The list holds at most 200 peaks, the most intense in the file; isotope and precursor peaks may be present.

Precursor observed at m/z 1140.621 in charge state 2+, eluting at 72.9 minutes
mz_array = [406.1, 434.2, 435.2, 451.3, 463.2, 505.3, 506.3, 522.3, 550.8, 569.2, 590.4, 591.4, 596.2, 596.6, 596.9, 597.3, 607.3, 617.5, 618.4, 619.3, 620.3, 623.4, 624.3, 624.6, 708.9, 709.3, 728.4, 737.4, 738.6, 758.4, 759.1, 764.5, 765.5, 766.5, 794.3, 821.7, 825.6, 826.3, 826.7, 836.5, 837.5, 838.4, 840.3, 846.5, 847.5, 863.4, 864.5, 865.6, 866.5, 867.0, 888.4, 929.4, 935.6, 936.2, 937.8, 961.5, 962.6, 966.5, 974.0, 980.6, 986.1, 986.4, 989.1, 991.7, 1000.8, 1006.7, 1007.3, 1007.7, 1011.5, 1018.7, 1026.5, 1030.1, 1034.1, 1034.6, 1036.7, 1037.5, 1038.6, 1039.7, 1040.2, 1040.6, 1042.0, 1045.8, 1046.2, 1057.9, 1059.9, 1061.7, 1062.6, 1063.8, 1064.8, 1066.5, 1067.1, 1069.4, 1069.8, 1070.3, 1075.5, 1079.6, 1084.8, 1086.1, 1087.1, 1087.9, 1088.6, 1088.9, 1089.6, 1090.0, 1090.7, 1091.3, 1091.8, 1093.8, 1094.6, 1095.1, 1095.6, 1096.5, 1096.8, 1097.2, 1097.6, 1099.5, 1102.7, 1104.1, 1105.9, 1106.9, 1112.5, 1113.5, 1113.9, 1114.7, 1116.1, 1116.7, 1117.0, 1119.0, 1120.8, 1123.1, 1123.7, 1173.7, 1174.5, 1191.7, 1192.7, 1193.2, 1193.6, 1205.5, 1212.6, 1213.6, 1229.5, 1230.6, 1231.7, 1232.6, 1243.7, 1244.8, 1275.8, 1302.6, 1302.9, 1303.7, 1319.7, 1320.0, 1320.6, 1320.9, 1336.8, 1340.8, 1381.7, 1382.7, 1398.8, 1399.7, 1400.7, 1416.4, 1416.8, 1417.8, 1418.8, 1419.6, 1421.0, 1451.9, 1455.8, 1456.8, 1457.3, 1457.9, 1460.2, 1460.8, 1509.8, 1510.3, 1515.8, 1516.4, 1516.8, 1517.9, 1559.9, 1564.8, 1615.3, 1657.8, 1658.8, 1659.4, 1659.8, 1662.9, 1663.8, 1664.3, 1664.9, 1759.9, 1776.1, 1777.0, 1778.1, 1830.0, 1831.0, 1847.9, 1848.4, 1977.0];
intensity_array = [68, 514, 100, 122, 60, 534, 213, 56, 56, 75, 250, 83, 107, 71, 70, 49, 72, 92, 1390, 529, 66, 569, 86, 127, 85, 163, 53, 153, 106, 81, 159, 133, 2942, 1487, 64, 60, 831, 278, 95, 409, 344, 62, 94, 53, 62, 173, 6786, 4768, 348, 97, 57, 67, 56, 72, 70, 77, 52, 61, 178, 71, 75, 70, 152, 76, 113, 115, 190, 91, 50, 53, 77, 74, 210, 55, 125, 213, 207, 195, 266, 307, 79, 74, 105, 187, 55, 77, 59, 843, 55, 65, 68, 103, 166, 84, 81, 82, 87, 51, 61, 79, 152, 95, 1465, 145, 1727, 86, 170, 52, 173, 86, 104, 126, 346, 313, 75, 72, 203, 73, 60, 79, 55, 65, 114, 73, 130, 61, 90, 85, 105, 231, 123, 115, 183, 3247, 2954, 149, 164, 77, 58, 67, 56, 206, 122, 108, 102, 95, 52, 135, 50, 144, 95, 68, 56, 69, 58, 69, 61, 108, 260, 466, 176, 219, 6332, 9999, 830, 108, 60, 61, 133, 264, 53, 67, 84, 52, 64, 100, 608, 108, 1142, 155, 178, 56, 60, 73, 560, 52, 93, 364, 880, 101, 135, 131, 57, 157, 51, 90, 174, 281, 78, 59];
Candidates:
1. (+304.21)-EAIFVPQPGPDSDTAK(+304.21) [very high]
Chemical formula: C90[13C]14H164N20[15N]4O32 | Matched intensity: 52% | Bond coverage: 9 of 15 | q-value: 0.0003 | Protein match: Oligoribonuclease (orn, A0A291Q897) | Precursor neutral mass: 2279.227 Da | Residues whose order the peaks leave open: P6-Q7, P8-G9, P10-D11, S12-D13, T14-K16
Interpreted peaks: b1 (434.2); b1 13C (435.2); b2 (505.3); b2 13C (506.3); a3 (590.4); b3 (618.4); b3 13C (619.3); y3 (623.4); y3 13C (624.3); b4 (765.5); b4 13C (766.5); y5 (825.6); a5 (836.5); b5 (864.5); b5 13C (865.6); y7 (1037.5); b7 (1089.6); y9 (1191.7); y9 13C (1192.7); y11-H2O (1398.8); y11-NH3 (1399.7); y11-NH3 13C (1400.7); y11 (1416.8); y12 (1515.8); y13 (1662.9)

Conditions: Species: Streptomyces formicae. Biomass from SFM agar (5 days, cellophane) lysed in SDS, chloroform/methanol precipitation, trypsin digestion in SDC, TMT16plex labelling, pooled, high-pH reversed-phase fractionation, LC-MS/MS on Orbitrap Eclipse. Recorded for this sample: material: whole-cell biomass; medium: SFM agar; time: 5 days growth. Cleavage enzyme: trypsin. Instrument used: Orbitrap Eclipse. Fragmentation used: CID. Low-resolution MS/MS; allow 0.5 m/z on fragment masses.